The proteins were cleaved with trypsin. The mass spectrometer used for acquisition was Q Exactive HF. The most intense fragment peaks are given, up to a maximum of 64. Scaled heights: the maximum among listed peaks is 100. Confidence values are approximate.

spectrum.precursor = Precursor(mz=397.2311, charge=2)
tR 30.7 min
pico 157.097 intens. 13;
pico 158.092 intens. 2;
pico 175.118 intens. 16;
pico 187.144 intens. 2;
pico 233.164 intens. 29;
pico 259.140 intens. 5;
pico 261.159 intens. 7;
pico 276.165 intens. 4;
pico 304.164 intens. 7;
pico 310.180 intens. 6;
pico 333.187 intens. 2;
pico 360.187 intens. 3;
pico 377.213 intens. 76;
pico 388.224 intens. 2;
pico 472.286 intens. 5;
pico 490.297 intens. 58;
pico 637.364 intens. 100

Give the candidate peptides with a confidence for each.
GVFLTTR (very high)

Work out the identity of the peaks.
ion	m/z
b2	157.097
y1-NH3	158.092
y1	175.118
int FL-CO	233.164
y2-NH3	259.140
int FL	261.159
y2	276.165
b3	304.164
y5-H2O 2+	310.180
y3-NH3	360.187
y3	377.213
p-H2O 2+	388.224
y4-H2O	472.286
y4	490.297
y5	637.364

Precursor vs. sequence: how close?
We calculate m/z 397.2320, so the error is -2.2 ppm.